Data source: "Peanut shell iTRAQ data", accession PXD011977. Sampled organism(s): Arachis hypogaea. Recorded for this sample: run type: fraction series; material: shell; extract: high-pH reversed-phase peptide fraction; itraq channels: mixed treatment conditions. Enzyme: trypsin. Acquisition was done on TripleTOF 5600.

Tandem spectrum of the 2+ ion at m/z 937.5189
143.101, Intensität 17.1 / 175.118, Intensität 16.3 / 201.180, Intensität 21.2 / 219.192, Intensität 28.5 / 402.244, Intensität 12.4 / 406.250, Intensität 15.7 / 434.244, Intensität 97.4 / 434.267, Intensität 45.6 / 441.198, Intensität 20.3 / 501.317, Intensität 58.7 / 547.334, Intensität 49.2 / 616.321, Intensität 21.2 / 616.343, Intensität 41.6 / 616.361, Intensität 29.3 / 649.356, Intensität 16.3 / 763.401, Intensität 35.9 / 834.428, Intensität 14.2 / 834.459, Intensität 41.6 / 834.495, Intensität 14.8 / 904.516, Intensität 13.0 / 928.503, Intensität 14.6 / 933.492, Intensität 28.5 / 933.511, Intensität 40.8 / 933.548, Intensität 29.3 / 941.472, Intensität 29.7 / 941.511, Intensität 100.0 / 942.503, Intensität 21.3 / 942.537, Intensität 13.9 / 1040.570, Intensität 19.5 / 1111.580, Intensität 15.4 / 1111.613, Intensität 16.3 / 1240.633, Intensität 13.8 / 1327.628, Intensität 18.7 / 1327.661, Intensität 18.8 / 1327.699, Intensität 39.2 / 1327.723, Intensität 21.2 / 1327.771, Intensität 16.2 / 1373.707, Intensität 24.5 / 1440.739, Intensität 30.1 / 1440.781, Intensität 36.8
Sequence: (itraq8)-EISEAVPIDDVAGVR (99%)
Modifications: an iTRAQ 8-plex tag on the N-terminus; Formula: C74[13C]7H136N21[15N]O28; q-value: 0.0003; Neutral mass: 1873.023 Da
Matched peaks: y1 at 175.118; y4 at 402.244; int PIDD at 441.198; y5 at 501.317; b2 at 547.334; y6 at 616.343; b3-H2O at 616.361; b4 at 763.401; b5 at 834.459; precursor-H2O²⁺ at 928.503; b6 at 933.511; y9 at 941.511; y10 at 1040.570; y11 at 1111.613; y12 at 1240.633; y13 at 1327.699; b10 at 1373.707; y14 at 1440.781